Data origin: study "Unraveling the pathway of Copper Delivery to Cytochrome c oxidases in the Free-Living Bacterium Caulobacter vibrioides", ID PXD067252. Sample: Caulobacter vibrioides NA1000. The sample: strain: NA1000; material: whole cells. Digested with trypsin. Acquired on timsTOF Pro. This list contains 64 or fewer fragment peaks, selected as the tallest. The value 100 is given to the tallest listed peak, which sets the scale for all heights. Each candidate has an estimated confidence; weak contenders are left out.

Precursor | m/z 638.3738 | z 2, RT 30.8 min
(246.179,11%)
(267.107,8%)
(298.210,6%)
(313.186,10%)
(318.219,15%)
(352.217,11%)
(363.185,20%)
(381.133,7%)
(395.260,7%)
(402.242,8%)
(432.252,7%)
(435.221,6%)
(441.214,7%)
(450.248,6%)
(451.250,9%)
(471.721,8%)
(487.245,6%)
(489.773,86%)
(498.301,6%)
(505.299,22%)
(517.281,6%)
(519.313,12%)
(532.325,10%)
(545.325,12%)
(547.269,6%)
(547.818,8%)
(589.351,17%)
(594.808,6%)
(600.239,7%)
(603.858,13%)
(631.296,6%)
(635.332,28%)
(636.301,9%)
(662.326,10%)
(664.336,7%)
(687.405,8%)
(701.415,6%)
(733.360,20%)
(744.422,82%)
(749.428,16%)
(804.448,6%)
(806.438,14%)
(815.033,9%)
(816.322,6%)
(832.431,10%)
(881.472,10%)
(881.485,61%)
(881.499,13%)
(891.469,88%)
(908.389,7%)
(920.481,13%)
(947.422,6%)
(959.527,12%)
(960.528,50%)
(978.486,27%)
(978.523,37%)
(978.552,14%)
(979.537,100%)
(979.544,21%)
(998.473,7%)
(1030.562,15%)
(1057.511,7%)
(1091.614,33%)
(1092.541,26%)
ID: ALLPHGAAIDAVK (firm, 99%)
Mods: none; Formula: C58H98N16O16; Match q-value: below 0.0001; Neutral mass: 1274.733 Da; Stretches of unproven order: A1-L2, V12-K13
Annotation:
m/z 489.77: y10^2
m/z 744.42: y8
m/z 881.49: y9
m/z 960.53: y10-H2O
m/z 978.52: y10
m/z 1091.61: y11
m/z 589.35: b6
m/z 1030.56: b11
m/z 959.53: b10
m/z 545.33: y5
m/z 246.18: y2
m/z 313.19: internal GAAI
m/z 532.33: b5
m/z 687.41: y7
m/z 432.25: y4
m/z 395.26: b4
m/z 298.21: b3